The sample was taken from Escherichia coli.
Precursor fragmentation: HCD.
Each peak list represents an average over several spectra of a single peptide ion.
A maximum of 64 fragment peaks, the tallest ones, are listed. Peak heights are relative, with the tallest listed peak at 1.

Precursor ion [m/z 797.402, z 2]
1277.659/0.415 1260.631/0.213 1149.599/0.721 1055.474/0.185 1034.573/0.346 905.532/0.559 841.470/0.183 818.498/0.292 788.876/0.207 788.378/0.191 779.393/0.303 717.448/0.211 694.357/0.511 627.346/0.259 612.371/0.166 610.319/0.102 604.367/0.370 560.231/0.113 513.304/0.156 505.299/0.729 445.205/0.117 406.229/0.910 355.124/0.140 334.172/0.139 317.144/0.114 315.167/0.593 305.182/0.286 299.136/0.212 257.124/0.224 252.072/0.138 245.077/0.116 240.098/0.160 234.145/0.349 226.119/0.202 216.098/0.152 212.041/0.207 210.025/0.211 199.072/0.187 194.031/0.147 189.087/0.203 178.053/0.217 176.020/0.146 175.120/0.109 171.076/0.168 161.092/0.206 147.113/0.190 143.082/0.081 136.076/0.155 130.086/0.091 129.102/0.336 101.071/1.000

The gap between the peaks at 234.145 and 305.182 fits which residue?
Here the gap is 71.037, a match for alanine (A) with its residue mass of 71.037.

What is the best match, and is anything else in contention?
TSQQDESTLVVTASK
Estimated confidence: confident, 99%

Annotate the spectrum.
imm. Q 101.071, y1-H2O+ 129.102, y1-NH3+ 130.086, y1+ 147.113, a2+ 161.092, b2-H2O+ 171.076, b2+ 189.087, SQ internal 216.098, y2+ 234.145, DE internal 245.077, QQ internal 257.124, b3-H2O+ 299.136, y3+ 305.182, b3+ 317.144, y4+ 406.229, b4+ 445.205, y5+ 505.299, b5+ 560.231, y6+ 604.367, y13-H2O++ 694.357, y7+ 717.448, y8+ 818.498, y9+ 905.532, y10+ 1034.573, y11+ 1149.599, y12-NH3+ 1260.631, y12+ 1277.659